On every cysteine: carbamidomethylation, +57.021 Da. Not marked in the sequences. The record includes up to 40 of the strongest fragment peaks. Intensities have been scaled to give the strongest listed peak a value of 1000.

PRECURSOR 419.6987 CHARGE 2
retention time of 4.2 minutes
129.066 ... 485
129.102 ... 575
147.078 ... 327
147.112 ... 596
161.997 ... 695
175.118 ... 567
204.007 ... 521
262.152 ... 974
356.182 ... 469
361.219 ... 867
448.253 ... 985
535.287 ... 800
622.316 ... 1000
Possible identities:
1. ESSSSVSR [0.99]
Calculated monoisotopic mass: 837.3828 Da | Matched intensity: 59% | Species: Mus musculus | Order taken from the database: E1-S2
Matched peaks: 175.118 [y1]; 262.152 [y2]; 361.219 [y3]; 448.253 [y4]; 535.287 [y5]; 622.316 [y6]

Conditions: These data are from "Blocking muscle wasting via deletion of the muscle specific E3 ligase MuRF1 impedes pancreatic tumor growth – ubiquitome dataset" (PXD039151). Sampled organism(s): Mus musculus. Tibialis anterior muscles pooled per group (3-6 mice), proteins extracted and trypsin digested, diGly (K-ε-GG) peptides enriched with the PTMScan Ubiquitin Remnant Motif kit, LC-MS/MS on Orbitrap Fusion Lumos. Recorded for this sample: material: tibialis anterior muscle (pooled); extract: diGly (K-ε-GG) ubiquitin remnant peptide enrichment. Digestion protease: trypsin. Instrument = Orbitrap Fusion Lumos; fragmentation = HCD.